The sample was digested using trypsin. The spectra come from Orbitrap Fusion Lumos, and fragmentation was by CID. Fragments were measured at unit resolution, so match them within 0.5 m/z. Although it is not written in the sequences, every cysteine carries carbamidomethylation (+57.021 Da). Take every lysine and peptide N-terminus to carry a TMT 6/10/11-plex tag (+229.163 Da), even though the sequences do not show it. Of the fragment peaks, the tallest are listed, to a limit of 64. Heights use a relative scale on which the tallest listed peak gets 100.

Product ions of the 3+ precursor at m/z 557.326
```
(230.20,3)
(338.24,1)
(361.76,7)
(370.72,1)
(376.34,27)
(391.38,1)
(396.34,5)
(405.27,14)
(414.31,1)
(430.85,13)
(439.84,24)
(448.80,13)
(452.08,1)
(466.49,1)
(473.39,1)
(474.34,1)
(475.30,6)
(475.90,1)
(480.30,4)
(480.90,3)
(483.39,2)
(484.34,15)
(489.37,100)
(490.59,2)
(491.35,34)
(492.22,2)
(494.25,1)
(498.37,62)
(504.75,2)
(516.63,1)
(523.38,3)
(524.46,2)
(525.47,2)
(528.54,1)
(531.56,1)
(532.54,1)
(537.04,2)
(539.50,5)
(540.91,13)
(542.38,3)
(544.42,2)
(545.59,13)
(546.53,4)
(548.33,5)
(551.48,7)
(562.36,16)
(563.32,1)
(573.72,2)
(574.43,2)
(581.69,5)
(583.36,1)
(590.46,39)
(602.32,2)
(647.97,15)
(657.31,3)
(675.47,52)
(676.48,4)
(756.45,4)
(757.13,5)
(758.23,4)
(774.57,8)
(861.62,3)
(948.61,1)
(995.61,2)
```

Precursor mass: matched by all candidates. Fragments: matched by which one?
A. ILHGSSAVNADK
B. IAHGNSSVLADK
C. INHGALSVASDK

B, IAHGNSSVLADK. Matched ions (b and y): 8 for A, 20 for B and 8 for C.

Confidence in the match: very strong, 99%
Fragment matches: 489.37 b8-18^2+ | 498.37 b8^2+ | 675.47 y4 | 590.46 b10^2+ | 491.35 y2 | 376.34 y1 | 439.84 b7-18^2+ | 562.36 y3 | 647.97 b11^2+ | 405.27 b6^2+ | 448.80 b7^2+ | 774.57 y5 | 361.76 b5^2+ | 756.45 y5-18 | 676.48 y4 isotope | 861.62 y6 | 492.22 y2 isotope | 995.61 b8 | 948.61 y7 | 563.32 y3 isotope